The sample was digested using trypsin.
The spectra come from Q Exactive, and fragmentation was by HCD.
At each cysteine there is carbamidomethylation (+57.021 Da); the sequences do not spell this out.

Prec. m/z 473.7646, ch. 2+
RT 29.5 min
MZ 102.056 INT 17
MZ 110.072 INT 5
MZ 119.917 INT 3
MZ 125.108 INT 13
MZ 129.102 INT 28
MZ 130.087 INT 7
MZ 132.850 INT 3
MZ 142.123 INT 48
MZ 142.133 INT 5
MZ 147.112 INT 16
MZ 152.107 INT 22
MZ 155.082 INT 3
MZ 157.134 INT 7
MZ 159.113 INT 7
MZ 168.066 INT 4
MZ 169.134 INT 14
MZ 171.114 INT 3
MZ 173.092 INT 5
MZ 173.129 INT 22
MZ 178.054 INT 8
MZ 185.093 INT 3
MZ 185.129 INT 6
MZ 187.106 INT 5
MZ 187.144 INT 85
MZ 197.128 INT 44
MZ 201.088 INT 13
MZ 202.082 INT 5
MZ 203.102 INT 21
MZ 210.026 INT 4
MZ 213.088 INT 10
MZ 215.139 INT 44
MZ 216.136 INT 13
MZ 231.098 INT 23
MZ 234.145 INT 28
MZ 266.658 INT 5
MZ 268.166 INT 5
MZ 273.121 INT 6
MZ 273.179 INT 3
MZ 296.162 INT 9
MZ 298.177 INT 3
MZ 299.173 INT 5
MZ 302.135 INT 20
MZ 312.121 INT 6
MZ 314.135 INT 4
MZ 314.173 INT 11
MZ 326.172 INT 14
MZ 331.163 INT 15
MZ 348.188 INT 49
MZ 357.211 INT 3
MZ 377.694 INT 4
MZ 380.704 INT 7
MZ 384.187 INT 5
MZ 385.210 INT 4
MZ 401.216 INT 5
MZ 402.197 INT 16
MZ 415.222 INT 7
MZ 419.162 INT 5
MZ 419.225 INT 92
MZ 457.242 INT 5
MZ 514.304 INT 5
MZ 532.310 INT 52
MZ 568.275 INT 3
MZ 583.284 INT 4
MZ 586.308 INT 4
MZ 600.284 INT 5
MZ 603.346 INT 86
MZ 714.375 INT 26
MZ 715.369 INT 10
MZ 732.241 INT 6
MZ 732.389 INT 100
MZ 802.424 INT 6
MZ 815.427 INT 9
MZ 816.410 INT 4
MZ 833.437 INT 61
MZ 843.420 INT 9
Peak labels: [(102.06, "imm E"), (129.10, "y1-H2O"), (130.09, "y1-NH3"), (147.11, "y1"), (157.13, "internal AI-CO"), (173.09, "internal EA-CO"), (185.13, "internal AI"), (187.14, "a2"), (197.13, "b2-H2O"), (201.09, "internal EA"), (202.08, "internal NS"), (203.10, "internal TE-CO"), (213.09, "internal TE-H2O"), (215.14, "b2"), (216.14, "y2-H2O"), (231.10, "internal TE"), (234.15, "y2"), (266.66, "y5 2+"), (273.12, "internal ANS"), (296.16, "internal EAI-H2O"), (299.17, "internal IAN"), (302.14, "internal TEA"), (314.17, "internal EAI"), (326.17, "b3-H2O"), (331.16, "y3-NH3"), (348.19, "y3"), (385.21, "internal EAIA"), (401.22, "y4-H2O"), (402.20, "y4-NH3"), (415.22, "b4"), (419.23, "y4"), (514.30, "y5-H2O"), (532.31, "y5"), (603.35, "y6"), (714.38, "y7-H2O"), (715.37, "y7-NH3"), (732.39, "y7"), (815.43, "y8-H2O"), (816.41, "y8-NH3"), (833.44, "y8")]
Peptide: LTEAIANSK
Reliability: 99%
Theoretical neutral mass: 945.5131 Da
Explained intensity: 79%
Backbone bonds with an ion: 8 of 8
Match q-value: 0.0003
Neutral mass: 945.515 Da